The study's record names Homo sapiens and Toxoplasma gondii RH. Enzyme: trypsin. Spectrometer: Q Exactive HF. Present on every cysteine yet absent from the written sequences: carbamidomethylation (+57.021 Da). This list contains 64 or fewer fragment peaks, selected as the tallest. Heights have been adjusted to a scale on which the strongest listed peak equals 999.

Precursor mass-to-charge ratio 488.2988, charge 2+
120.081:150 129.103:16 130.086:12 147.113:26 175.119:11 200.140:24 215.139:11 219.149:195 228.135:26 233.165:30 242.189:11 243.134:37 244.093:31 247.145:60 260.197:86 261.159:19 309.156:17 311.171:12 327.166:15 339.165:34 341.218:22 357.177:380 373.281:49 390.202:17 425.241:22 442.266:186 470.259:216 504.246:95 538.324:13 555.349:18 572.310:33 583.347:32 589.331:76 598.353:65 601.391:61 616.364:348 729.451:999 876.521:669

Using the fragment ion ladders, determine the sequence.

The precursor has m/z 488.2988 and charge 2+, which gives a neutral mass of 974.583 Da.

The y-ion series, read from the C-terminus, with a start of 19.018 (water plus a proton):
y1 147.113: +128.095 = K
y2 260.197: +113.084 = L/I
y3 373.281: +113.084 = L/I
y5 616.364: +243.083 = possibly D + Q, or E + N, or G + W (order not shown)
y6 729.451: +113.087 = L/I
y7 876.521: +147.070 = F
The gap from the last y ion to the whole peptide (MH+) is 99.07, which corresponds to V

Reading, N- to C-terminus: VFL(243.083 Da)LLK (unresolved stretches are given as masses). Leu and Ile weigh the same, so both are written L.

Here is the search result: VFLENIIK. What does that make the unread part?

Gap 243.083 -> EN (243.086)
Whole peptide: calculated 974.580 Da, measured 974.583.

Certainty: 99%
Labelled peaks: 120.081: imm F, 129.103: y1-H2O, 130.086: y1-NH3, 147.113: y1, 200.140: int(NI-CO), 215.139: int(LE-CO), 219.149: a2, 228.135: int(NI), 233.165: int(FL-CO), 242.189: y2-H2O, 243.134: int(LE), 244.093: int(EN), 247.145: b2, 260.197: y2, 261.159: int(FL), 339.165: int(LEN-H2O), 341.218: int(NII), 357.177: int(LEN), 373.281: y3, 390.202: int(FLE), 470.259: int(LENI), 504.246: int(FLEN), 598.353: y5-H2O, 616.364: y5, 729.451: y6, 876.521: y7